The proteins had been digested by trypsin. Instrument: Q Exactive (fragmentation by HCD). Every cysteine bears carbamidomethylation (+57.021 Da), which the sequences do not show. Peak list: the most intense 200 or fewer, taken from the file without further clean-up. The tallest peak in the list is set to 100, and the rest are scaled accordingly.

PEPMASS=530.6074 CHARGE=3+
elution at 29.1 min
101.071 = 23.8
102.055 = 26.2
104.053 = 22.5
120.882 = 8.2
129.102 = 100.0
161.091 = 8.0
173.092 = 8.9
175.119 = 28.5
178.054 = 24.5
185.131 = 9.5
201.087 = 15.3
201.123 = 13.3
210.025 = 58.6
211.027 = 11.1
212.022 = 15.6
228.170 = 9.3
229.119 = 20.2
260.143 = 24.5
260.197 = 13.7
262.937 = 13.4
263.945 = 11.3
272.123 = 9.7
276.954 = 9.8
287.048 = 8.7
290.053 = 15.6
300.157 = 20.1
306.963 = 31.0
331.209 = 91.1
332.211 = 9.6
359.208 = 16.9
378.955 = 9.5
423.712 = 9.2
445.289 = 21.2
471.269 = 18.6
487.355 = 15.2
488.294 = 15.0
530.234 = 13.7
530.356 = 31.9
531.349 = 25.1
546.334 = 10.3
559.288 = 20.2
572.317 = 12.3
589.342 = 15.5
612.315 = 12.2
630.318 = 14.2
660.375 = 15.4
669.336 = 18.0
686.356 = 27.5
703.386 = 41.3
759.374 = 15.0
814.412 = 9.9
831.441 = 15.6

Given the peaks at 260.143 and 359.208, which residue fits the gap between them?
The interval measures 99.065 and matches valine (V), residue mass 99.068.

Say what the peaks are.
175.119	y1
331.209	y3
488.294	y4
589.342	y5
703.386	y6
831.441	y7
260.143	b2
359.208	b3
559.288	b5
759.374	b7
471.269	y4-NH3
572.317	y5-NH3
686.356	y6-NH3
814.412	y7-NH3
612.315	b6-H2O
173.092	EA-CO internal
201.087	EA internal
201.123	VE-CO internal
228.170	KV internal
229.119	VE internal
272.123	EAA internal
300.157	VEA internal
101.071	imm. Q
102.055	imm. E
104.053	imm. M
332.211	y3 isotope

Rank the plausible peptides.
1. MKVEAAEQNTR[Deamidated]GVR | 0.90

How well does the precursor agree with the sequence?
The calculated value is m/z 530.6070, and the resulting error is +0.8 ppm.

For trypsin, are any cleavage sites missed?
1; cleavage was missed after K2.